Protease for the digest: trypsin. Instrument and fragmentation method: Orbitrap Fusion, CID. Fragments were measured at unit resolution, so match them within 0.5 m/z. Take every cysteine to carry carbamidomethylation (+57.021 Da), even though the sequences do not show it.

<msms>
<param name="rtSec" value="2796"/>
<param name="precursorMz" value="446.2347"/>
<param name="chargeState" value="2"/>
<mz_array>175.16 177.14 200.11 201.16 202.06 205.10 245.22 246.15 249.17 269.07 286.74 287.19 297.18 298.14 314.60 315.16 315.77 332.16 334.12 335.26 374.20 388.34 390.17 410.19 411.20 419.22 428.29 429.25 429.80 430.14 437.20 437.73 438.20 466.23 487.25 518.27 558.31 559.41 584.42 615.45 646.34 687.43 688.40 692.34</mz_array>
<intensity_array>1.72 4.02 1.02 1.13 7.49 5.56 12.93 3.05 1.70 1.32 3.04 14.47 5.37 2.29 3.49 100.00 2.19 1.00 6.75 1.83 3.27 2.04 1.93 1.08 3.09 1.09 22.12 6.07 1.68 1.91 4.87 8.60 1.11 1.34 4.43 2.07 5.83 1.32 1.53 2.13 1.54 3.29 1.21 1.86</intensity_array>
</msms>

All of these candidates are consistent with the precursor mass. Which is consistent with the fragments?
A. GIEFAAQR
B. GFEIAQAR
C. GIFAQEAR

B, which is GFEIAQAR.

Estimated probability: 99%
Explained peaks:
a2: 177.14
b2: 205.10
y2: 246.15
b3: 334.12
y3: 374.20
y4-NH3: 428.29
parent-H2O++: 437.20
b5: 518.27
y5: 558.31
y5 M+1: 559.41
y6: 687.43
y6 M+1: 688.40